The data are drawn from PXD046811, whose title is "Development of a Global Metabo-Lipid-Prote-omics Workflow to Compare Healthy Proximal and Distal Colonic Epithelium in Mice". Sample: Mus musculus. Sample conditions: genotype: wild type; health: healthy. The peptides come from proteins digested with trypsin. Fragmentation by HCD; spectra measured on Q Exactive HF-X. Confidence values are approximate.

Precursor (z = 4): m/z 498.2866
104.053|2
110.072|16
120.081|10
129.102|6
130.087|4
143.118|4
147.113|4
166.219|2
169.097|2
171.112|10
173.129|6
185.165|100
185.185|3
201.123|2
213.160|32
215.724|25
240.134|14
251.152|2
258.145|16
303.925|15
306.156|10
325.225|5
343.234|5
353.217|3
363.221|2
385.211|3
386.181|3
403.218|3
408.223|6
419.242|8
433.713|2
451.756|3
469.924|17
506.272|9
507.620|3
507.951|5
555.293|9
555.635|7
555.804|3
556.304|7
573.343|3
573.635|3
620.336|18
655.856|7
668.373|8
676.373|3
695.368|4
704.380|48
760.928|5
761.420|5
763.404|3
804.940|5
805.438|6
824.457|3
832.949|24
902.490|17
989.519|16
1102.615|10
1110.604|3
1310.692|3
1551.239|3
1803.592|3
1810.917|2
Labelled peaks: Imm-H (110.072); Imm-F (120.081); y1-H2O (129.102); y1-NH3 (130.087); IG-CO internal (143.118); y1 (147.113); PA internal (169.097); IG internal (171.112); SL-CO internal (173.129); a2 (185.165); SL internal (201.123); b2 (213.160); IGS-H2O internal (240.134); HL internal (251.152); IGS internal (258.145); PAH internal (306.156); y7 2+ (403.218); y4 (408.223); LPAH internal (419.242); y13 3+ (469.924); PAHLS internal (506.272); y14 3+ (507.620); y14 3+ iso1 (507.951); y5 (555.293); y16 3+ (555.635); y11 2+ (620.336); y12 2+ (655.856); y6 (668.373); y13-H2O 2+ (695.368); y13 2+ (704.380); y14 2+ (760.928); y7 (805.438); y16 2+ (832.949); y8 (902.490); y9 (989.519); y10 (1102.615); y12 (1310.692)
Suggested sequence: LVIGSLPAHLSPHLFGGFK, 0.99
Modifications: none; Molecular formula: C96H148N24O22; Monoisotopic mass: 1989.1200 Da; Bonds covered: 14 of 18; From protein: E3 ubiquitin-protein ligase ZNRF2 (Znrf2, Q71FD5); Measured neutral mass: 1989.117 Da; Residues whose order the peaks leave open: L1-V2, G4-S5, G16-F18